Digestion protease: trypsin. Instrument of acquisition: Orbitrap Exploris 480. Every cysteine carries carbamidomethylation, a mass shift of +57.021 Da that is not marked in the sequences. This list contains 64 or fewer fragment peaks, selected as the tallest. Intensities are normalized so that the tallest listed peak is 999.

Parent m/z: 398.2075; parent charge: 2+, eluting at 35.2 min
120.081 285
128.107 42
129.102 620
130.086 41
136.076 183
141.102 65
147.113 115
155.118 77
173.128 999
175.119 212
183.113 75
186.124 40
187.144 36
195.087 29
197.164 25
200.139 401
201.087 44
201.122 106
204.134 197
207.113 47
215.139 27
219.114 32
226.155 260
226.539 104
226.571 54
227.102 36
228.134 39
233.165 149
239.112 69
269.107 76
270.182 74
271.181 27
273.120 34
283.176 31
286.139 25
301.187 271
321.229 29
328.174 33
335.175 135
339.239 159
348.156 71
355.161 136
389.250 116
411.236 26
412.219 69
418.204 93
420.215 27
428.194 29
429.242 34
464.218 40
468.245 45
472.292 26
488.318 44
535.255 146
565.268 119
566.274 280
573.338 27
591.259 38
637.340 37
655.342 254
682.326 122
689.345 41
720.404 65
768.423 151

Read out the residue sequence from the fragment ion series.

Precursor at m/z 398.2075 and 2+, hence neutral mass 794.400 Da.

y-ion series, C-terminus onward, starting at 19.018 (water plus a proton):
y1 147.113: +128.095 = K
y2 204.134: +57.021 = G
y3 335.175: +131.041 = M
y4 464.218: +129.043 = E
y5 535.255: +71.037 = A
y6 682.326: +147.071 = F
Step from the last y ion to MH+: 113.08 = L/I

The matching sequence is IFAEMGK, which has a calculated mass of 794.400 Da. The mass differences alone cannot distinguish L from I.

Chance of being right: 99%
Fragment matches: 120.08 imm F; 129.10 y1-H2O; 130.09 y1-NH3; 147.11 y1; 186.12 y2-H2O; 204.13 y2; 233.17 a2; 335.18 y3; 464.22 y4; 535.26 y5; 682.33 y6